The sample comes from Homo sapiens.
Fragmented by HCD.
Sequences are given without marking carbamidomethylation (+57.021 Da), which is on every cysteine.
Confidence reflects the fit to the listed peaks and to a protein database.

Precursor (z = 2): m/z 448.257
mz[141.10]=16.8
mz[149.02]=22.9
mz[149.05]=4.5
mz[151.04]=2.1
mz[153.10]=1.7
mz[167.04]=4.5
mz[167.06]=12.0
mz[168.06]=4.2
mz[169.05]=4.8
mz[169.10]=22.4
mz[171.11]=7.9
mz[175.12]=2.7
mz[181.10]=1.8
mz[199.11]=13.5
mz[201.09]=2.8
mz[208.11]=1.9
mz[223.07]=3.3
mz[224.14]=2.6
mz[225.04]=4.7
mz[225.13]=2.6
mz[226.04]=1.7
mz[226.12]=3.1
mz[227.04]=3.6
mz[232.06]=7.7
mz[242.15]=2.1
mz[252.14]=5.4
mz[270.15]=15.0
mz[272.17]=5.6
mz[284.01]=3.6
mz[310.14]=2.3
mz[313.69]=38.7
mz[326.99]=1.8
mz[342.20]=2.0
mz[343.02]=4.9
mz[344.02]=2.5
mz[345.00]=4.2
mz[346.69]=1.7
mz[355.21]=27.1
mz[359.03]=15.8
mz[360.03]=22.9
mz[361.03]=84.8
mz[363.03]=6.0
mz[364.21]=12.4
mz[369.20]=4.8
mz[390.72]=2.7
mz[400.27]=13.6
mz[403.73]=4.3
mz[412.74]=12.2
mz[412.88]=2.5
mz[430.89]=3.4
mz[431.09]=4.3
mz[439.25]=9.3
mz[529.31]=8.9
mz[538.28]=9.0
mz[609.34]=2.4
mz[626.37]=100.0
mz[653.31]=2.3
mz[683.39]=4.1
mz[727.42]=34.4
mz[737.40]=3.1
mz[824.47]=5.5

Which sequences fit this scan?
APTPEKPR (near certain)

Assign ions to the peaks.
  141.10 a2
  169.10 b2
  171.11 PT-28 internal
  175.12 y1
  181.10 PT-18 internal
  199.11 PT internal
  242.15 a3
  252.14 b3-18
  270.15 b3
  272.17 y2
  313.69 y5^2
  355.21 y6-18^2
  364.21 y6^2
  400.27 y3
  403.73 y7-18^2
  412.74 y7^2
  439.25 prec-18^2
  529.31 y4
  609.34 y5-17
  626.37 y5
  727.42 y6
  824.47 y7

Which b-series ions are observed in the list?
b2 and b3.

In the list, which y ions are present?
y1, y2, y3, y4, y5, y6 and y7.

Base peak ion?
At m/z 626.37 the ion is y5, which denotes the last 5 residues (PEKPR), charge 1+.

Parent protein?
SWI/SNF complex subunit SMARCC2 (SMARCC2, Q8TAQ2), residues 228 to 235.